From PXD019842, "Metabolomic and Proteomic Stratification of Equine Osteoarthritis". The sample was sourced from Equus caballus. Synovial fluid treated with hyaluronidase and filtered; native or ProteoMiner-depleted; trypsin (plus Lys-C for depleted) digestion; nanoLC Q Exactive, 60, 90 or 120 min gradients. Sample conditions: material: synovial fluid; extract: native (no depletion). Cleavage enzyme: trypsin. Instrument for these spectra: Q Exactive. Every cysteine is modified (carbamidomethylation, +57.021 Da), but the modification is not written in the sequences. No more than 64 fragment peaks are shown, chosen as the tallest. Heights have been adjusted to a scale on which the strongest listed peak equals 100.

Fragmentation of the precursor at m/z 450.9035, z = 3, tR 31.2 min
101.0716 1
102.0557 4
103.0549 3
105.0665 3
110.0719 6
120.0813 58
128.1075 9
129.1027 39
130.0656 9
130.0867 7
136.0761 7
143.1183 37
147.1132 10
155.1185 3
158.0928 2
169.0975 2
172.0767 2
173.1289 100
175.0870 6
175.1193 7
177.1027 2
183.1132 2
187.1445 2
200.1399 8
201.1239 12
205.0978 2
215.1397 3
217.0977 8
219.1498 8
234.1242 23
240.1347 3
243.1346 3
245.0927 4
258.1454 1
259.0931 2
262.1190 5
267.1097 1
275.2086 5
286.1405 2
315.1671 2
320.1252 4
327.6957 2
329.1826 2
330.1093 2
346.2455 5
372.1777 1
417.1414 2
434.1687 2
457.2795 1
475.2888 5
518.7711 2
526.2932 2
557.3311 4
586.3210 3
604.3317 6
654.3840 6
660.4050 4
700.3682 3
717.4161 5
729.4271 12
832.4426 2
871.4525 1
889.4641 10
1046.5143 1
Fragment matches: {"173.1289": "a2", "120.0813": "imm F", "129.1027": "y1-18", "234.1242": "int NF-28", "201.1239": "b2", "889.4641": "y8", "147.1132": "y1", "200.1399": "int AK", "130.0867": "y1-17", "604.3317": "y5", "346.2455": "y3", "275.2086": "y2", "475.2888": "y4", "262.1190": "int NF", "717.4161": "y6", "102.0557": "imm E", "320.1252": "int FGD", "215.1397": "int IE-28", "243.1346": "int IE", "586.3210": "y5-18", "177.1027": "int FG-28", "329.1826": "int EAK", "832.4426": "y7", "259.0931": "int EE", "205.0978": "int FG", "315.1671": "b3", "518.7711": "y9(2+)", "286.1405": "int GDI", "183.1132": "b2-18", "434.1687": "int NFGD", "372.1777": "int IEE", "871.4525": "y8-18", "457.2795": "y4-18"}
Proposed peptides:
* SINFGDIEEAKK: 99%
Calculated monoisotopic mass: 1349.6827 Da
Mass error: +4.4 ppm
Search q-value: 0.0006
Termini: one end was not made by the enzyme
Order not shown by the fragments: S1-I2